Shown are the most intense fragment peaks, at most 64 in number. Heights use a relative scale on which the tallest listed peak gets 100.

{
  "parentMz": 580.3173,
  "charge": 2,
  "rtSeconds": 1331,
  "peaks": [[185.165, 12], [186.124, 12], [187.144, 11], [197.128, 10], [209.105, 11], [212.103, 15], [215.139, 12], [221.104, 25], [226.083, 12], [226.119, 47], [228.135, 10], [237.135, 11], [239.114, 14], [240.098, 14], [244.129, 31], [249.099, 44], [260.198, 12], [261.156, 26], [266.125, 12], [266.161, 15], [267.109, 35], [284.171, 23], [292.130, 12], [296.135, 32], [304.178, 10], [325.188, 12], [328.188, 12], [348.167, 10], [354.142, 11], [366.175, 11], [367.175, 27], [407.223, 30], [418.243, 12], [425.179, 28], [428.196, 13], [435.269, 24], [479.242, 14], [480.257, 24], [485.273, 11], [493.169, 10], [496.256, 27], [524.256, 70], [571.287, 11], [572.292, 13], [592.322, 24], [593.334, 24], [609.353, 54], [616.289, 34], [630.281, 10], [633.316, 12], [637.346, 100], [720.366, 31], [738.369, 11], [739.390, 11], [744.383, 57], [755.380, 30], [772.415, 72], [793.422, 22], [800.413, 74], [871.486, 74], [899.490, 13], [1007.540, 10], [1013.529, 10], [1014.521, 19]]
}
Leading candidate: RYGFIYVNK (95%)
Modifications: none; Calculated mass: 1158.6186 Da; Matched intensity: 34%; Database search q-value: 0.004; Observed mass: 1158.620 Da; Residues whose order the peaks leave open: R1-F4
Peaks accounted for:
* 637.346 = b5
* 871.486 = a7
* 800.413 = b6
* 772.415 = a6
* 524.256 = b4
* 609.353 = a5
* 244.129 = y2-NH3
* 261.156 = y2
* 899.490 = b7
* 1013.529 = b8

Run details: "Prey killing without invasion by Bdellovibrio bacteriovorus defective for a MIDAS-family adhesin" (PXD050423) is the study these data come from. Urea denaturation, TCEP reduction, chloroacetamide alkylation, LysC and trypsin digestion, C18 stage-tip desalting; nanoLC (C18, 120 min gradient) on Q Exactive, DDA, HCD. Sample details: organism: Escherichia coli prey with Bdellovibrio bacteriovorus predator; strain: B. bacteriovorus HD100 Δbd0875 on E. coli S17-1; material: empty bdelloplasts enriched by Percoll gradient; genotype: predator deletion of bd0875 (MIDAS adhesin). Digestion of the proteins employed trypsin. Fragmentation by HCD; spectra measured on Q Exactive.